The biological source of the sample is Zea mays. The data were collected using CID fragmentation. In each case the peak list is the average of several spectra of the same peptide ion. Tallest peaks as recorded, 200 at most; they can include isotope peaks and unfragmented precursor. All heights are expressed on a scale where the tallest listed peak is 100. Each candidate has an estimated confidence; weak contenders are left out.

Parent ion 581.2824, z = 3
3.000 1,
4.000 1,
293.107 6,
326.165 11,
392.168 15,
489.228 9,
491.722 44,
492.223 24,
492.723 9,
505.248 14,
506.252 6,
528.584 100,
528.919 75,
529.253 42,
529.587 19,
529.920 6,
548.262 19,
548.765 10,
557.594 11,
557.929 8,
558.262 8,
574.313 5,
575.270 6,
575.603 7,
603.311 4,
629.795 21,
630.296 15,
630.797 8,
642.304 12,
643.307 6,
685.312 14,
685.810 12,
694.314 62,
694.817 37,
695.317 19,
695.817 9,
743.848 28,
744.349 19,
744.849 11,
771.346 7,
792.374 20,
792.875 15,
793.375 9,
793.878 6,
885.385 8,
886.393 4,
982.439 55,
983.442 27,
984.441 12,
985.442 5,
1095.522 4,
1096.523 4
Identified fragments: 392.168: y(3) +C[Carbamidomethyl]GR | 505.248: y(4) +I | 642.304: y(5) +H | 771.346: y(6) +E | 885.385: y(7) +N | 982.439: y(8) +P | 491.722: y(8)(2+) | 1095.522: y(9) +L | 548.262: y(9)(2+) | 629.795: y(10)(2+) +Y | 694.314: y(11)(2+) +E | 743.848: y(12)(2+) +V | 792.374: y(13)(2+) +P | 528.584: y(13)(3+) | 557.594: y(14)(3+) +S | 685.312: y(11)-18(2+) | 575.270: precursor-18(3+) | 575.603: precursor-17(3+) | 293.107: internal-EY | 326.165: internal-PVE | 489.228: internal-PVEY | 492.223: y(8)(2+)+i | 492.723: y(8)(2+)+2i | 506.252: y(4)+i | 528.919: y(13)(3+)+i | 529.253: y(13)(3+)+2i | 529.587: y(13)(3+)+3i | 548.765: y(9)(2+)+i | 557.929: y(14)(3+)+i | 558.262: y(14)(3+)+2i | 630.296: y(10)(2+)+i | 630.797: y(10)(2+)+2i | 643.307: y(5)+i | 685.810: y(11)-18(2+)+i | 694.817: y(11)(2+)+i | 695.317: y(11)(2+)+2i | 695.817: y(11)(2+)+3i | 744.349: y(12)(2+)+i | 744.849: y(12)(2+)+2i | 792.875: y(13)(2+)+i | 793.375: y(13)(2+)+2i | 793.878: y(13)(2+)+3i | 886.393: y(7)+i | 983.442: y(8)+i | 984.441: y(8)+2i | 985.442: y(8)+3i | 1096.523: y(9)+i
Peptide candidates:
  ASPVEYLPNEHIC[Carbamidomethyl]GR (confidence 0.99)
PTMs: carbamidomethylation on C13
Bonds covered: 12 of 14
Order not fixed by the main ion series: C13-R15